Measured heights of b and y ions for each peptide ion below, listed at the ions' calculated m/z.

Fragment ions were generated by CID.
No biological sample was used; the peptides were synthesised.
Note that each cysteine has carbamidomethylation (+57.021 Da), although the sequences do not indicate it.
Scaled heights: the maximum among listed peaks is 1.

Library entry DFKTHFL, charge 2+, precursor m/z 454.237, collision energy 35
263.103, 0.03 = b2
279.170, 0.11 = y2
315.156, 0.04 = b5^2
323.190, 0.05 = y5^2
388.690, 0.14 = b6^2
396.724, 1.00 = y6^2
416.229, 0.02 = y3
517.277, 0.09 = y4
629.304, 0.20 = b5
645.372, 0.16 = y5
776.373, 0.02 = b6

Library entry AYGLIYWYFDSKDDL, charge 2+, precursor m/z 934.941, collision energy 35
292.129, 0.08 = b3
362.156, 0.03 = y3
405.213, 0.18 = b4
490.251, 0.22 = y4
518.297, 0.28 = b5
577.283, 0.21 = y5
594.764, 0.02 = y9^2
676.296, 0.02 = y10^2
681.361, 0.23 = b6
692.310, 0.27 = y6
732.838, 0.05 = y11^2
754.366, 0.10 = b12^2
789.380, 0.02 = y12^2
811.880, 0.20 = b13^2
817.891, 0.04 = y13^2
839.378, 0.58 = y7
867.440, 0.37 = b7
869.393, 0.70 = b14^2
899.422, 0.06 = y14^2
1002.441, 0.71 = y8
1030.503, 0.28 = b8
1177.572, 0.22 = b9
1188.521, 0.68 = y9
1292.599, 0.17 = b10
1351.584, 1.00 = y10
1379.631, 0.11 = b11
1464.668, 0.29 = y11
1507.726, 0.15 = b12
1577.752, 0.02 = y12
1622.753, 0.08 = b13
1634.774, 0.06 = y13
1737.780, 0.02 = b14

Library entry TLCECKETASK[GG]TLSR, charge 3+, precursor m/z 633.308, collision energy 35
215.139, 0.10 = b2
262.151, 0.08 = y2
359.714, 0.03 = y5^2
375.235, 0.11 = y3
396.673, 0.01 = b6^2
403.230, 0.11 = y6^2
438.749, 0.07 = y7^2
461.194, 0.04 = b7^2
476.283, 0.25 = y4
489.272, 0.12 = y8^2
504.212, 0.06 = b4
511.718, 0.03 = b8^2
547.236, 0.10 = b9^2
553.794, 0.04 = y9^2
590.752, 0.09 = b10^2
617.841, 0.19 = y10^2
664.243, 0.03 = b5
697.856, 0.20 = y11^2
711.821, 0.11 = b11^2
718.421, 0.12 = y5
762.345, 0.47 = b12^2
792.338, 0.03 = b6
805.453, 0.22 = y6
818.887, 0.05 = b13^2
842.393, 1.00 = y13^2
862.403, 0.03 = b14^2
876.490, 0.10 = y7
898.935, 0.02 = y14^2
921.380, 0.05 = b7
977.537, 0.02 = y8
1022.428, 0.05 = b8
1093.465, 0.09 = b9
1106.580, 0.02 = y9
1180.497, 0.04 = b10
1422.635, 0.01 = b11

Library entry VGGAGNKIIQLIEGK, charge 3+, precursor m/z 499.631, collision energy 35
157.097, 0.04 = b2
204.134, 0.09 = y2
214.119, 0.04 = b3
280.176, 0.01 = y5^2
285.156, 0.06 = b4
292.661, 0.01 = b7^2
333.177, 0.10 = y3
342.177, 0.04 = b5
344.205, 0.07 = y6^2
349.203, 0.07 = b8^2
400.747, 0.14 = y7^2
405.745, 0.23 = b9^2
446.261, 0.31 = y4
456.220, 0.11 = b6
457.289, 0.06 = y8^2
469.775, 0.22 = b10^2
526.317, 0.24 = b11^2
559.345, 0.42 = y5
578.358, 0.03 = y10^2
582.859, 0.08 = b12^2
584.315, 0.13 = b7
606.869, 0.28 = y11^2
642.388, 0.04 = y12^2
647.380, 0.05 = b13^2
670.898, 0.48 = y13^2
675.891, 0.02 = b14^2
687.404, 0.54 = y6
697.399, 0.26 = b8
699.409, 1.00 = y14^2
800.488, 0.10 = y7
810.483, 0.09 = b9
913.572, 0.03 = y8
938.542, 0.02 = b10

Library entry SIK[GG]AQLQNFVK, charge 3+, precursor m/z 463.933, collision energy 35
147.113, 0.03 = y1
201.123, 0.12 = b2
246.181, 0.02 = y2
318.179, 0.03 = y5^2
321.682, 0.04 = b5^2
374.721, 0.07 = y6^2
378.224, 0.09 = b6^2
393.250, 0.01 = y3
438.751, 0.10 = y7^2
442.253, 0.09 = b7^2
443.261, 0.08 = b3
474.269, 0.09 = y8^2
507.293, 0.10 = y4
514.298, 0.02 = b4
572.809, 0.06 = b9^2
595.338, 1.00 = y9^2
622.343, 0.06 = b10^2
635.351, 0.12 = y5
642.357, 0.05 = b5
748.435, 0.07 = y6
755.441, 0.04 = b6
876.494, 0.01 = y7

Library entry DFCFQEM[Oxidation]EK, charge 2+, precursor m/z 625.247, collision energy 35
263.103, 0.15 = b2
276.155, 0.05 = y2
423.133, 0.61 = b3
494.199, 1.00 = y7^2
552.233, 0.43 = y4
567.733, 0.36 = y8^2
570.202, 0.15 = b4
680.292, 0.46 = y5
698.260, 0.13 = b5
827.303, 0.96 = b6
974.338, 0.24 = b7
987.391, 0.54 = y7
1103.381, 0.16 = b8

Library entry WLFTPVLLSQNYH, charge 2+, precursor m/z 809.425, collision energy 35
300.171, 0.15 = b2
319.140, 0.02 = y2
381.182, 0.01 = y6^2
433.183, 0.10 = y3
437.725, 0.02 = y7^2
447.239, 0.12 = b3
487.259, 0.04 = y8^2
535.785, 0.16 = y9^2
548.287, 0.26 = b4
561.242, 0.07 = y4
586.309, 0.06 = y10^2
645.340, 0.29 = b5
648.274, 0.41 = y5
659.843, 0.16 = y11^2
716.385, 0.09 = y12^2
744.408, 0.18 = b6
761.358, 0.31 = y6
857.492, 0.10 = b7
874.442, 0.18 = y7
970.576, 0.18 = b8
973.510, 0.03 = y8
1057.608, 0.05 = b9
1070.563, 1.00 = y9
1171.611, 0.27 = y10
1185.667, 0.03 = b10
1299.710, 0.01 = b11
1318.679, 0.42 = y11
1462.773, 0.04 = b12

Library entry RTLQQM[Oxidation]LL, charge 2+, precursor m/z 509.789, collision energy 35
245.186, 0.09 = y2
258.156, 0.01 = b2
371.240, 0.05 = b3
387.700, 0.38 = b6^2
392.221, 0.05 = y3
444.242, 1.00 = b7^2
499.299, 0.12 = b4
520.280, 0.06 = y4
627.357, 0.08 = b5
648.339, 0.04 = y5
774.393, 0.27 = b6
887.477, 0.11 = b7

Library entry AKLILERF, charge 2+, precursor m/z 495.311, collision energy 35
166.086, 0.03 = y1
200.139, 0.32 = b2
270.199, 0.06 = b5^2
313.223, 0.18 = b3
322.187, 0.07 = y2
412.771, 0.26 = b7^2
426.307, 0.18 = b4
451.230, 0.20 = y3
459.792, 0.11 = y7^2
539.392, 0.08 = b5
564.314, 0.50 = y4
668.434, 0.04 = b6
677.398, 0.67 = y5
790.482, 1.00 = y6
824.535, 0.03 = b7

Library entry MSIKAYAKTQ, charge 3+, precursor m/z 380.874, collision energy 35
219.080, 0.03 = b2
405.229, 0.04 = y7^2
447.256, 0.03 = y4
461.771, 0.20 = y8^2
505.287, 1.00 = y9^2
610.320, 0.01 = y5
681.357, 0.02 = y6

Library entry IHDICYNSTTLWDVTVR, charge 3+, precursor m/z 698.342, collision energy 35
251.150, 0.01 = b2
274.187, 0.06 = y2
366.177, 0.01 = b3
375.235, 0.18 = y3
388.208, 0.06 = y6^2
401.681, 0.02 = b6^2
444.751, 0.08 = y7^2
458.703, 0.02 = b7^2
474.303, 0.12 = y4
479.261, 0.02 = b4
495.274, 0.07 = y8^2
502.219, 0.06 = b8^2
545.798, 0.03 = y9^2
552.743, 0.08 = b9^2
589.330, 0.40 = y5
603.266, 0.22 = b10^2
639.292, 0.04 = b5
646.336, 0.14 = y11^2
659.808, 0.59 = b11^2
727.867, 0.02 = y12^2
752.848, 0.24 = b12^2
775.410, 1.00 = y6
802.355, 0.03 = b6
807.883, 0.02 = y13^2
810.362, 0.20 = b13^2
859.896, 0.08 = b14^2
864.425, 0.02 = y14^2
888.494, 0.22 = y7
910.420, 0.19 = b15^2
916.398, 0.04 = b7
959.954, 0.11 = b16^2
989.541, 0.15 = y8
990.468, 0.08 = y16^2
1003.430, 0.03 = b8
1090.589, 0.04 = y9
1104.478, 0.05 = b9
1177.621, 0.02 = y10
1205.526, 0.06 = b10
1318.610, 0.04 = b11

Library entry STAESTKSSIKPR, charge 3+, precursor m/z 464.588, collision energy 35
189.087, 0.06 = b2
200.637, 0.01 = y3^2
272.172, 0.03 = y2
344.211, 0.02 = y6^2
389.167, 0.01 = b4
400.267, 0.03 = y3
458.782, 0.33 = y8^2
502.298, 0.20 = y9^2
513.351, 0.02 = y4
566.820, 0.27 = y10^2
602.338, 1.00 = y11^2
652.862, 0.03 = y12^2
687.415, 0.02 = y6

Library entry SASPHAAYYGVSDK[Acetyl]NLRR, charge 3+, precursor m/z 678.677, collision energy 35
246.108, 0.02 = b3
343.161, 0.04 = b4
364.730, 0.21 = y5^2
465.759, 0.04 = y7^2
474.714, 0.02 = b9^2
480.220, 0.04 = b5
515.294, 0.02 = y8^2
543.804, 0.04 = y9^2
551.257, 0.07 = b6
558.347, 0.04 = y4
622.294, 0.05 = b7
625.336, 0.05 = y10^2
653.789, 0.04 = b13^2
706.868, 0.18 = y11^2
728.453, 0.04 = y5
742.386, 0.59 = y12^2
777.905, 1.00 = y13^2
785.358, 0.02 = b8
846.434, 0.36 = y14^2
894.961, 0.59 = y15^2
930.512, 0.07 = y7
938.477, 0.27 = y16^2
973.995, 0.04 = y17^2
1306.570, 0.04 = b13

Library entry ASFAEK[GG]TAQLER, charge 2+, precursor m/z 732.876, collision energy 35
304.162, 0.24 = y2
306.145, 0.06 = b3
359.198, 0.02 = y6^2
377.182, 0.08 = b4
417.246, 0.55 = y3
425.209, 0.03 = b7^2
460.727, 0.03 = b8^2
480.267, 0.07 = y7^2
506.225, 0.08 = b5
545.304, 0.64 = y4
580.307, 0.46 = y9^2
616.341, 0.69 = y5
645.820, 0.02 = b11^2
653.841, 0.69 = y10^2
697.357, 0.11 = y11^2
717.389, 1.00 = y6
748.362, 0.26 = b6
849.410, 0.22 = b7
920.447, 0.26 = b8
959.527, 0.60 = y7
1048.506, 0.25 = b9
1088.569, 0.39 = y8
1159.607, 0.16 = y9
1161.590, 0.21 = b10
1290.632, 0.23 = b11
1306.675, 0.01 = y10